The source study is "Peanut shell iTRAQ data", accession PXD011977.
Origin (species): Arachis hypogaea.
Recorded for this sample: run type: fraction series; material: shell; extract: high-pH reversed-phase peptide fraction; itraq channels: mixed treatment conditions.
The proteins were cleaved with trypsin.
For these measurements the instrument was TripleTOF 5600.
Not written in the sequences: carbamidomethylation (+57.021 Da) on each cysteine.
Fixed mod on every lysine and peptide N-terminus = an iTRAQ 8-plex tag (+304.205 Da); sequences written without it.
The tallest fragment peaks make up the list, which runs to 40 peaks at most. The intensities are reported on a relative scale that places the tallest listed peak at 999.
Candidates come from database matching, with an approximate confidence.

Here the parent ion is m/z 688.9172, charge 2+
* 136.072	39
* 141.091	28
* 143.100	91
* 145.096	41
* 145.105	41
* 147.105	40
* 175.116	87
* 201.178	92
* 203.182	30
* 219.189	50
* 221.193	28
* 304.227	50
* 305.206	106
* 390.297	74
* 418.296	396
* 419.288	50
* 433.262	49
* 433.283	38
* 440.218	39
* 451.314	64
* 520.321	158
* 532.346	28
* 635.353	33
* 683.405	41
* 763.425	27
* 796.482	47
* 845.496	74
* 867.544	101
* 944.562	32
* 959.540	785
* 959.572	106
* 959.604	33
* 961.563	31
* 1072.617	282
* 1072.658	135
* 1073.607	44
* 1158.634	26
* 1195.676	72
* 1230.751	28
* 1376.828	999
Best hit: LPVQDFVVR (prob. 98%)
Formula: C57[13C]7H105N16[15N]O16; Error: +4.9 ppm; Matched intensity: 57%; Bonds covered: 5 of 8; Observed mass: 1375.820 Da; Order taken from the database: P2-V3, F6-V8
Fragment matches:
175.116  y1
520.321  y4
635.353  y5
763.425  y6
959.540  y8
418.296  b1
390.297  a1
1376.828  p